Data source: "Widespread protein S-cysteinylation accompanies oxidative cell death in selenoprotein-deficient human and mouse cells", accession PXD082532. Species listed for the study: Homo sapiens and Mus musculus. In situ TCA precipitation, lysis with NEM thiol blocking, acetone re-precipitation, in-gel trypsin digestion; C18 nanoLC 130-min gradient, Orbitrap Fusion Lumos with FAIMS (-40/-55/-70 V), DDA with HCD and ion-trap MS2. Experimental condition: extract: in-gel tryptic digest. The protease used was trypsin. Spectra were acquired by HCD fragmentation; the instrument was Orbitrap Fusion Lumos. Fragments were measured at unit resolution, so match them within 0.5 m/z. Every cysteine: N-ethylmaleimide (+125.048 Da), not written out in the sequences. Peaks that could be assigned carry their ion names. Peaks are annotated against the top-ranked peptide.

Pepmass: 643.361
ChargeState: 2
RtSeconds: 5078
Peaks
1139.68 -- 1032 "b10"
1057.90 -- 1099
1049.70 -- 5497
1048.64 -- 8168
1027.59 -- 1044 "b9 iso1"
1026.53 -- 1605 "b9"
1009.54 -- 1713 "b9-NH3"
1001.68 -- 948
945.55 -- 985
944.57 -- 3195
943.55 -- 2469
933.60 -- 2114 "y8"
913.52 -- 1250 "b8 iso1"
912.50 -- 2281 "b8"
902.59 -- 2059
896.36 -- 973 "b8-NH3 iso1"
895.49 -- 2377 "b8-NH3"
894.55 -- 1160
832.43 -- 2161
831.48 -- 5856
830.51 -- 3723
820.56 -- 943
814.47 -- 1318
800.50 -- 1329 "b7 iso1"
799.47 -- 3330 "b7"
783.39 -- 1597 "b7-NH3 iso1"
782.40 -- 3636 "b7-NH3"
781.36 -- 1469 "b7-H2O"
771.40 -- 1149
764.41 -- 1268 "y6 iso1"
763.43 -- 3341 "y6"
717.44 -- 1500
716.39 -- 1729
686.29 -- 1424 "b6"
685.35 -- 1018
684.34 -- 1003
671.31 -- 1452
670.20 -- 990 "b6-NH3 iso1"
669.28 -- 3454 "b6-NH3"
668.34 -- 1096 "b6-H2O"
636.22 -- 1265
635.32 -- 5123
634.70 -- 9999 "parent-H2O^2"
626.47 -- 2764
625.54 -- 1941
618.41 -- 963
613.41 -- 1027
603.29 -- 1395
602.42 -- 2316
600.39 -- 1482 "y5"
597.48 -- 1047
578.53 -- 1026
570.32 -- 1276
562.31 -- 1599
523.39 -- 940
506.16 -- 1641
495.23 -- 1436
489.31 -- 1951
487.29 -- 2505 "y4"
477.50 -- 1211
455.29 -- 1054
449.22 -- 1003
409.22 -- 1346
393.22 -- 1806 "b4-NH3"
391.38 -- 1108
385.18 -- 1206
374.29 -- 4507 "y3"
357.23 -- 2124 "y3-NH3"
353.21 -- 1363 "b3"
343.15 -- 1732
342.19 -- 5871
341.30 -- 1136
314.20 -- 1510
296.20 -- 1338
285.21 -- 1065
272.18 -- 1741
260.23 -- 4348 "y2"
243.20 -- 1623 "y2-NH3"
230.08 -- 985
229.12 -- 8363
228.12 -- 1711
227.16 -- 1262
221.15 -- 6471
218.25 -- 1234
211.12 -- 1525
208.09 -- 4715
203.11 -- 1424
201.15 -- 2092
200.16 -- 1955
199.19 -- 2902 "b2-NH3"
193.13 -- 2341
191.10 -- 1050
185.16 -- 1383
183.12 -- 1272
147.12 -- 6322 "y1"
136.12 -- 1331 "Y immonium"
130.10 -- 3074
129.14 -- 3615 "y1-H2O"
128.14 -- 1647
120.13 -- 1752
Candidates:
- KSDGIYIINLK plus a sodium ion in place of a proton (+21.982 Da), site not determined [90%]